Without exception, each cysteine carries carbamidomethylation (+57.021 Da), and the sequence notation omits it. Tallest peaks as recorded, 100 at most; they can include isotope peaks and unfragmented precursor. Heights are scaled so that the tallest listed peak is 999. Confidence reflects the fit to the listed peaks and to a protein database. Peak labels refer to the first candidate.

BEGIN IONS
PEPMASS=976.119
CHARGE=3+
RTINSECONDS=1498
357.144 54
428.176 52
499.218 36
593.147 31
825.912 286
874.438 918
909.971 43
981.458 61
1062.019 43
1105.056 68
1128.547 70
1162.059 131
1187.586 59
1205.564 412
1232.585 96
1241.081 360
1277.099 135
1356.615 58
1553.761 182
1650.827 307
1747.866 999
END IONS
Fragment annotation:
- y8, 981.46
- y13, 1553.76
- y14, 1650.83
- y14^2, 825.91
- y15, 1747.87
- y15^2, 874.44
- y21^2, 1162.06
- y22^2, 1205.56
- y23^2, 1241.08
- b4-H2O, 357.14
- b5-H2O, 428.18
- b6-H2O, 499.22
ID: ESSAAASDSSSQAPPPAEKFEYQAEVSR
Estimated confidence: probable, 90%
Other contenders: nothing close
Bond coverage: 7 of 27 | Peptide ends: one end was not made by the enzyme | Residues the ladder does not order: E1-A5, D8-A13, P16-F20, E21-R28

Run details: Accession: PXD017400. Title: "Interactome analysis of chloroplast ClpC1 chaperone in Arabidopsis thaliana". Biological source: Arabidopsis thaliana. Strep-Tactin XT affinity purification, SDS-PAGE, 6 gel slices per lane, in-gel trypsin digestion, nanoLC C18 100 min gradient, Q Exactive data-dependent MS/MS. The sample: material: rosette leaf, StrepTactin affinity eluate. Proteolytic enzyme: trypsin. Spectra from Q Exactive.